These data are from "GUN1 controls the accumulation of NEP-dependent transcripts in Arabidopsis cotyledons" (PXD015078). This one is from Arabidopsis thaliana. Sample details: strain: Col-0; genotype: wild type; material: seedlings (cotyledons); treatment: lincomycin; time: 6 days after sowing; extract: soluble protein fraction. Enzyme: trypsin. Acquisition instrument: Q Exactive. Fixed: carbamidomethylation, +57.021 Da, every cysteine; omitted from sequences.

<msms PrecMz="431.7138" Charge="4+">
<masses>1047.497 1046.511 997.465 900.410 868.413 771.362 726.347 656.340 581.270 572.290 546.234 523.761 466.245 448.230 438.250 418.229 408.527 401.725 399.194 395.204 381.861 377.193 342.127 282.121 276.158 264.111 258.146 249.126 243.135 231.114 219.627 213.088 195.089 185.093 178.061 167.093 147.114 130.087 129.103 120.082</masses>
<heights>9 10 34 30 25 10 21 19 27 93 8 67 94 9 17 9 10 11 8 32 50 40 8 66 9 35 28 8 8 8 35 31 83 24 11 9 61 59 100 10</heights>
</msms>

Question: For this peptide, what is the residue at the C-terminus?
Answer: Lysine (K).

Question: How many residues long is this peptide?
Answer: Number of residues: 16.

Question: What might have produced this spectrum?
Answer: GHSLADPDELRDAAEK
Est. probability: 99%

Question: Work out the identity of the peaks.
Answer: {"y1-H2O": 129.103, "b5": 466.245, "y10(2+)": 572.290, "b2": 195.089, "y9(2+)": 523.761, "b3": 282.121, "y1": 147.114, "y1-NH3": 130.087, "y10(3+)": 381.861, "b4-H2O": 377.193, "b3-H2O": 264.111, "b4": 395.204, "int(DP)": 213.088, "y2-H2O": 258.146, "b6": 581.270, "int(DP-CO)": 185.093, "int(PDELRD)": 726.347, "a5": 438.250, "y7(2+)": 401.725, "y9": 1046.511, "y2": 276.158, "a2": 167.093, "y4": 418.229, "b5-H2O": 448.230, "int(EL)": 243.135}

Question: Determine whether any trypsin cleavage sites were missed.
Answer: 1, after R11.

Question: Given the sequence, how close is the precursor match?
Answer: By calculation the m/z is 431.7116, which means an error of +5.1 ppm.

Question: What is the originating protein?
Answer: Pyruvate dehydrogenase E1 component subunit alpha-3, chloroplastic (PDH-E1 ALPHA, O24457), residues 324 to 339; it is shared, with other genes numbering 2.